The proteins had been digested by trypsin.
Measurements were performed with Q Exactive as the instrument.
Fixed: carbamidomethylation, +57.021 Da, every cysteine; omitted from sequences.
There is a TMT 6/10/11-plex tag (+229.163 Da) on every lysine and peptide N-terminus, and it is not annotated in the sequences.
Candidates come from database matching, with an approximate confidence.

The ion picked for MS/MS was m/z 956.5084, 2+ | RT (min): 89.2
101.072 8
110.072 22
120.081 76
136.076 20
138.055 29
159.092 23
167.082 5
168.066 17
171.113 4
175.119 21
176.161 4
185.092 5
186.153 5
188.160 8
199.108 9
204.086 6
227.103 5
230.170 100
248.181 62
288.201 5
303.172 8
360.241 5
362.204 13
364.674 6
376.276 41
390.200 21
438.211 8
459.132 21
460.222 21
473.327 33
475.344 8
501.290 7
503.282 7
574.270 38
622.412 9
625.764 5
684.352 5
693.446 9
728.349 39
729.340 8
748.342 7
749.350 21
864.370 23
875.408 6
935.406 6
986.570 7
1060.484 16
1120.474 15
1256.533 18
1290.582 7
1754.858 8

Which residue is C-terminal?
Residue: lysine (K).

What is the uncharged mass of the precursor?
1911.002 Da, i.e. (m/z − 1.00728) × 2.

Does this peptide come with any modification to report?
No, there is none to report.

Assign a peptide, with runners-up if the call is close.
1. CLMDDAGQVAFVK (confident, 99%)

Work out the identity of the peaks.
y1 376.28 | y2 475.34 | y3 622.41 | y4 693.45 | b1 390.20 | b2 503.28 | b4 749.35 | b5 864.37 | b6 935.41 | b8 1120.47 | b10 1290.58 | a1 362.20 | Q immonium 101.07 | F immonium 120.08 | whole tag 230.17

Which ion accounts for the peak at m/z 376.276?
m/z 376.276, ion y1, the last residue (K), charge 1+.

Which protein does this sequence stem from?
Serotransferrin (TF, A0ABI7XZV6), residues 218 to 230.

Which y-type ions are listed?
y1, y2, y3 and y4.

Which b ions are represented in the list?
b1, b2, b4, b5, b6, b8 and b10.